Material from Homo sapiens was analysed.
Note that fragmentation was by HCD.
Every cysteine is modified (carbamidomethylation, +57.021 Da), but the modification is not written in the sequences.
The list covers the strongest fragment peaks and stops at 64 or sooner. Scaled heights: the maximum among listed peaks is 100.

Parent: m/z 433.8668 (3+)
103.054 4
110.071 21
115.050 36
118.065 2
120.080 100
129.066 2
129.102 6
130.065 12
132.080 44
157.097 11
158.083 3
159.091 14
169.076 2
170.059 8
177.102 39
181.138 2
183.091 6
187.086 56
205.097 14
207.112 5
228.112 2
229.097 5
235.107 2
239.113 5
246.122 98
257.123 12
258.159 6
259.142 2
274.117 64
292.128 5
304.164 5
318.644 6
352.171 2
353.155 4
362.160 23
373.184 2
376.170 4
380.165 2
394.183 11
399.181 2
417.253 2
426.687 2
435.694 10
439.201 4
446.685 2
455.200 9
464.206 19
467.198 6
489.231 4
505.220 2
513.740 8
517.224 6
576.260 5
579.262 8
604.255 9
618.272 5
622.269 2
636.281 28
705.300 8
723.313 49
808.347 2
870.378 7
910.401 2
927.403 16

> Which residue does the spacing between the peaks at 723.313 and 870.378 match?
Delta = 147.065; match: phenylalanine (F) (residue mass 147.068).

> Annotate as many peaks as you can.
imm(H) = 110.071 | int(GG) = 115.050 | imm(F) = 120.080 | y2++ = 129.066 | int(VG-CO) = 129.102 | int(VG) = 157.097 | imm(W) = 159.091 | int(GF-CO) = 177.102 | int(GF) = 205.097 | int(FS-CO) = 207.112 | int(FS) = 235.107 | y2-H2O = 239.113 | a2 = 246.122 | y2 = 257.123 | b2 = 274.117 | int(GFS) = 292.128 | int(VGF) = 304.164 | y6++ = 318.644 | y7-H2O++ = 353.155 | y7++ = 362.160 | b3 = 373.184 | y3-H2O = 376.170 | int(GGQH) = 380.165 | y3 = 394.183 | y8-H2O++ = 426.687 | y8++ = 435.694 | y9-H2O++ = 455.200 | y9++ = 464.206 | y10++ = 513.740 | y5 = 579.262 | y6-H2O = 618.272 | y6 = 636.281 | y7-H2O = 705.300 | y7 = 723.313 | y8 = 870.378 | y9 = 927.403

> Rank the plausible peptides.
{"SWVGFSGGQHHT": "confident, 99%"}

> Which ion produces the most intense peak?
mz=120.080; ion=imm(F); description=the immonium ion of phenylalanine